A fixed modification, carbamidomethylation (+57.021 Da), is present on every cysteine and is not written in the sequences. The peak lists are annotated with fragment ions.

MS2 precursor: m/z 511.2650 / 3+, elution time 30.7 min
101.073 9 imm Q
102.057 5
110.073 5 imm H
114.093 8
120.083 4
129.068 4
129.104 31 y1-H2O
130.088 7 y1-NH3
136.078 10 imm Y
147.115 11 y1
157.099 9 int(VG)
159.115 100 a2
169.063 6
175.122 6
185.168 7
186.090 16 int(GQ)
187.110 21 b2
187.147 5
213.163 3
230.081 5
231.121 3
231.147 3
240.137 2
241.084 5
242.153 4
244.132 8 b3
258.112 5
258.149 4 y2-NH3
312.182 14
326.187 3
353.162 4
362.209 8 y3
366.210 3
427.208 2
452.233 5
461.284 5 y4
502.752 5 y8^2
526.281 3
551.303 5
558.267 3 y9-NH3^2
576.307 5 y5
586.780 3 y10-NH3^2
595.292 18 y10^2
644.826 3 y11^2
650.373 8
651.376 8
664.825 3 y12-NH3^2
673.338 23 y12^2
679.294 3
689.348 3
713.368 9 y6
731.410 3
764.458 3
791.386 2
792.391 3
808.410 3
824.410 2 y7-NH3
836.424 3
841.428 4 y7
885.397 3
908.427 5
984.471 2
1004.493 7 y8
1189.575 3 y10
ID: SVGVGQYQHDVSQK
Match probability: 99%
Competing matches: none close
PTMs: none
Chemical formula: C65H102N20O23
Precursor mass error: +19.9 ppm
Bonds covered: 10 of 13
From protein: RNA helicase transcriptional accessory protein (tex, A0A1D2LP95)
Protein positions: 456-469
Measured neutral mass: 1530.773 Da

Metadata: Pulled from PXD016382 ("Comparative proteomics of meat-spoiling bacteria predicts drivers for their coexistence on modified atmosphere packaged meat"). Experimental condition: material: bacterial cells; medium: meat simulation medium; time: exponential growth phase. Peptides were generated by digestion with trypsin. For these measurements the instrument was Q Exactive HF-X and fragmentation was done by HCD.